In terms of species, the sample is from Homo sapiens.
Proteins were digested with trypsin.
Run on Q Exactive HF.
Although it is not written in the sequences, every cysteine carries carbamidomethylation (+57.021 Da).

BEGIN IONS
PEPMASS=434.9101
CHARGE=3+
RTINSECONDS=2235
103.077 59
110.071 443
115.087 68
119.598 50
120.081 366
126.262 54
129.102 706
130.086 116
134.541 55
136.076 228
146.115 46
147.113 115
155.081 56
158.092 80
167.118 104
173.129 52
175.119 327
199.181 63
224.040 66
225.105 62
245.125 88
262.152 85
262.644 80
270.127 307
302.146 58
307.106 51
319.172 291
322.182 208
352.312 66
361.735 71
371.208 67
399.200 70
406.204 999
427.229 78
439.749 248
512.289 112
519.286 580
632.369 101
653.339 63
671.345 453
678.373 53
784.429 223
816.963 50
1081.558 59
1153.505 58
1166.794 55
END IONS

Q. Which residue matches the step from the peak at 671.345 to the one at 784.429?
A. Gap of 113.084 observed, consistent with residue mass 113.084 for leucine or isoleucine (L/I).

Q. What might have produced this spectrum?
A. SGKPGPFLLSGSR [confident, 99%]

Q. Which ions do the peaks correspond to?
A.
| m/z | ion |
|---|---|
| 120.081 | immonium F |
| 155.081 | PG internal |
| 158.092 | y1-NH3+ |
| 175.119 | y1+ |
| 245.125 | y2-NH3+ |
| 262.152 | y2+ |
| 262.644 | b6++ |
| 302.146 | y3-NH3+ |
| 319.172 | y3+ |
| 399.200 | PGPF internal |
| 406.204 | y4+ |
| 427.229 | b5+ |
| 512.289 | b11-H2O++ |
| 519.286 | y5+ |
| 632.369 | y6+ |
| 653.339 | b7-H2O+ |
| 671.345 | b7+ |
| 784.429 | b8+ |

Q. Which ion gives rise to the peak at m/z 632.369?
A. Peak at m/z 632.369, assigned y6+: the last 6 residues (LLSGSR), charge 1+.

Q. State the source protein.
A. Platelet-activating factor acetylhydrolase IB subunit beta (PAFAH1B1, P43034), residues 304 to 316.

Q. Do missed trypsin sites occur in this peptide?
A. Zero.

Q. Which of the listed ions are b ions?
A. b5, b6, b7 and b8.